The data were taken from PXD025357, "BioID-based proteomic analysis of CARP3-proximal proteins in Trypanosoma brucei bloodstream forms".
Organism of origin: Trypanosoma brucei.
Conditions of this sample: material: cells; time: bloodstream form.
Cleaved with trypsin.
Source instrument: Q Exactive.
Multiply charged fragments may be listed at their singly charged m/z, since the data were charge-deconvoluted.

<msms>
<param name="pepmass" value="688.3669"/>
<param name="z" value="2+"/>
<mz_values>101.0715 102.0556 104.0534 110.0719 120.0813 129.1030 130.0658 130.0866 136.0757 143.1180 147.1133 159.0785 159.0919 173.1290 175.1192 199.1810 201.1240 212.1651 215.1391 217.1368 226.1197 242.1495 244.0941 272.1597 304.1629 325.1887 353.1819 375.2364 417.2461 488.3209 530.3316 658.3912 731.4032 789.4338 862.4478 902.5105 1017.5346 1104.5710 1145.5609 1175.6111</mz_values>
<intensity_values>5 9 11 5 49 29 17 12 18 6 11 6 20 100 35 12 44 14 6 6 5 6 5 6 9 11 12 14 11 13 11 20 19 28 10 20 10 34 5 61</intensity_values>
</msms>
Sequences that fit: {"SIASDLMQLIER": "99%"}
PTMs: none
Formula: C58H102N16O20S
Monoisotopic mass: 1374.7177 Da
Precursor mass error: +1.1 ppm
Bonds covered: 10 of 11
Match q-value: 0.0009
From protein: Kinesin-like protein (Tb10.61.1750, Q388B7)
Location: 231-242
Species: Trypanosoma brucei
Termini: one end was not made by the enzyme
Order not shown by the fragments: S1-I2
Peaks accounted for: a2 (173.13), y10 (1175.61), b2 (201.12), y1 (175.12), y9 (1104.57), y6 (789.43), y5 (658.39), y7 (902.51), y4 (530.33), y3 (417.25), Imm-M (104.05), y8 (1017.53), Imm-E (102.06), y2 (304.16), int QL (242.15), int AS (159.08), b3 (272.16), Imm-Q (101.07)